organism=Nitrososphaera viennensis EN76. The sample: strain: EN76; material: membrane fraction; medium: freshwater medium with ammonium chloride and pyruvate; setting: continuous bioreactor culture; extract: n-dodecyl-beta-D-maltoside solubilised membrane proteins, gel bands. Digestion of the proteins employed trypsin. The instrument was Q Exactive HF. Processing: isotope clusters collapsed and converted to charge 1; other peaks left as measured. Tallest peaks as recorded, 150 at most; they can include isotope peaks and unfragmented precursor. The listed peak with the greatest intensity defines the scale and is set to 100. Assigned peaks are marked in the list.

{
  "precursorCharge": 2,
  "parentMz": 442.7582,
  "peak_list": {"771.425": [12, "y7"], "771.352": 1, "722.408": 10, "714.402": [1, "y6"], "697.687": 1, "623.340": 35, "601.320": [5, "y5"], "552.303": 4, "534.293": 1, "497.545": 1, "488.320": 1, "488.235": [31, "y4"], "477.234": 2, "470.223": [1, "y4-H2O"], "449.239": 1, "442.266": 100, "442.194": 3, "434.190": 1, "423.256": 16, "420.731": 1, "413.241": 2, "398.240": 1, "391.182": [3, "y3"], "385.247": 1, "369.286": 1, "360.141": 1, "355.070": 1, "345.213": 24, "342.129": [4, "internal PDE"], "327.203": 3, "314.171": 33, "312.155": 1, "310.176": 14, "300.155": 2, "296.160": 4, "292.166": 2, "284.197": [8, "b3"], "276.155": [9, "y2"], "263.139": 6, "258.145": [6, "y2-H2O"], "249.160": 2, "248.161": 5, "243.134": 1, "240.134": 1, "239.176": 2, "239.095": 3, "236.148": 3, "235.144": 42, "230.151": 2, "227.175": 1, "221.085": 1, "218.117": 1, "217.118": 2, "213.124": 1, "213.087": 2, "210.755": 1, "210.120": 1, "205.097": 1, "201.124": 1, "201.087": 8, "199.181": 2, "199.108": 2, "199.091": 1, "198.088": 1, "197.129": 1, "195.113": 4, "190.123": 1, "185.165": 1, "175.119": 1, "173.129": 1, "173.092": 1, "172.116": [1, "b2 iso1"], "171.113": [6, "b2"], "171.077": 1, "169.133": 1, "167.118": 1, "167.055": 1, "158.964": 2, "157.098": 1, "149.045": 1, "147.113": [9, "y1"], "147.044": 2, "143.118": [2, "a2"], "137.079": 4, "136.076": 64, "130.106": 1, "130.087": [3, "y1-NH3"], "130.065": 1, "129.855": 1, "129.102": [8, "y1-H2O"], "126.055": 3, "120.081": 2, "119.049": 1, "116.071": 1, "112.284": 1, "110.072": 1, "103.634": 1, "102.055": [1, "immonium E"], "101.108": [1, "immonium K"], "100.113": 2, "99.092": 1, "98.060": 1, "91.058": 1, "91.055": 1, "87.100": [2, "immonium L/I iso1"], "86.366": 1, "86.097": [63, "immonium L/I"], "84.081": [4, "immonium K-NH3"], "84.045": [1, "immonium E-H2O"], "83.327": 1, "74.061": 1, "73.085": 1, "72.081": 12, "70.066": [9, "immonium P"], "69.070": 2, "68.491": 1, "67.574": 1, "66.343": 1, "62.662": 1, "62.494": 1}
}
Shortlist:
- IGLIPDEK [99%]
Mods: none | Intensity explained: 29% | Bond coverage: 7 of 7 | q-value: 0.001 | Organism: Nitrososphaera viennensis | Specificity: one end was not made by the enzyme